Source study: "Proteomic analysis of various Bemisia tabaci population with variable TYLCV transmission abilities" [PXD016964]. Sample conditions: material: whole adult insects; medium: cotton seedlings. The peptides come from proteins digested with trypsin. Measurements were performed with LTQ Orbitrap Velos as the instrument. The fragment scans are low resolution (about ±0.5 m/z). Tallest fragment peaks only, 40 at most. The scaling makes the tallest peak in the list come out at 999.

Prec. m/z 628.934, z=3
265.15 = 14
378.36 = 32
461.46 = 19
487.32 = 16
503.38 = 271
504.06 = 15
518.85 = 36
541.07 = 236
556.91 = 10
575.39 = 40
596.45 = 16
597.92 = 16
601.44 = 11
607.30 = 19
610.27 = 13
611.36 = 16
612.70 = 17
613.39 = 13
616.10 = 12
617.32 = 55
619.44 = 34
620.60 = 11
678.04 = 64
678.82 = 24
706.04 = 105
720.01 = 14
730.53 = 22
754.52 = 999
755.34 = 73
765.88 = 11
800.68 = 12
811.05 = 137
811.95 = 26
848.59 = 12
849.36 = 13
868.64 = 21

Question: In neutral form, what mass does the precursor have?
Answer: Computed: 1883.780 Da. Method: (m/z − 1.00728) × 3.

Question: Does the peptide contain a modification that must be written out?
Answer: Yes. Reportable: methylthio (MMTS) blocking on C1 and methylthio (MMTS) blocking on C9.

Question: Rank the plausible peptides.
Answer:
#1 C(+45.99)DLPFNIDC(+45.99)SQRPER (confidence 99%)

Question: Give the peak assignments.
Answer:
503.38 → y12^3
518.85 → y8^2
541.07 → y13^3
575.39 → y9^2
706.04 → y11^2
754.52 → y12^2
811.05 → y13^2
868.64 → y14^2

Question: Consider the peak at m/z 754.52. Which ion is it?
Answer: m/z 754.52 is due to y12^2, that is, the last 12 residues (PFNIDCSQRPER), charge 2+.

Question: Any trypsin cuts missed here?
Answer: No site was missed.